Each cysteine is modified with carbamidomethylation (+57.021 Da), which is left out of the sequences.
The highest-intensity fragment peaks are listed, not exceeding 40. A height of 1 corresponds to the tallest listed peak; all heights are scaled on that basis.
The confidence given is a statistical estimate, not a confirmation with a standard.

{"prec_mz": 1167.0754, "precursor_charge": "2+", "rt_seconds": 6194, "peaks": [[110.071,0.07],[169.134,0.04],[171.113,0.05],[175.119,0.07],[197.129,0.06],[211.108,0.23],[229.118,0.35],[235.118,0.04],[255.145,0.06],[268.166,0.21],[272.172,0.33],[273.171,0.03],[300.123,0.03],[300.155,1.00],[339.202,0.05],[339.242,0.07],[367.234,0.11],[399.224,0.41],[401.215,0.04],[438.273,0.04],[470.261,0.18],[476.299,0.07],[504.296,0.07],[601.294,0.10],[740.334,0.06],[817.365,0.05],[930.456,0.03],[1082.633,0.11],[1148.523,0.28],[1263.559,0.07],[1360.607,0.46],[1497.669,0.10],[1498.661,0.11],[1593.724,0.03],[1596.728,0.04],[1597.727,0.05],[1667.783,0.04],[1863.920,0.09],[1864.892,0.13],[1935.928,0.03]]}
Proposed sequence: (ac)-SVAVAPVAVHPDSMLSEAEEPR
Assignment confidence: near certain
Modifications: acetylation on the N-terminus
Chemical formula: C100H161N27O35S
Intensity explained: 88%
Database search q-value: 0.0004
Organism: Mus musculus
Order taken from the database: S1-V2, P6-V7, S13-M14, S16-E17, A18-E19
Labelled peaks: 110.071: imm H, 169.134: int(PV-CO), 171.113: int(VA), 175.119: y1, 197.129: int(PV), 211.108: b2-H2O, 229.118: b2, 235.118: int(HP), 255.145: y2-NH3, 268.166: int(VAP), 272.172: y2, 300.155: b3, 339.202: int(AVAP), 367.234: int(VAPV), 399.224: b4, 401.215: y3, 470.261: b5, 504.296: int(PVAVH), 601.294: y5, 740.334: y13-H2O^2+, 817.365: y7, 930.456: y8, 1148.523: y10, 1263.559: y11, 1360.607: y12, 1497.669: y13, 1498.661: y13 13C, 1596.728: y14, 1597.727: y14 13C, 1667.783: y15

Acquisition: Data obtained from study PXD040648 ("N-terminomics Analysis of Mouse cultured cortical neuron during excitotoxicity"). The sample was obtained from Mus musculus. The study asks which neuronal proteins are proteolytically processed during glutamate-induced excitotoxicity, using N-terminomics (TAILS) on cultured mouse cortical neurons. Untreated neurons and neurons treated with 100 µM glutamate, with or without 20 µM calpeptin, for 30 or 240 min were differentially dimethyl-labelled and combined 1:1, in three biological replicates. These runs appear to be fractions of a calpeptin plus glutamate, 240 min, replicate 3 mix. Sample conditions: strain: C57BL/6; material: primary cortical neurons (embryonic, 7 days in vitro); medium: neurobasal medium with B27; extract: N-terminal peptide enrichment (TAILS); fraction: fraction 1. Digest: trypsin. Fragmentation: HCD; instrument: LTQ Orbitrap.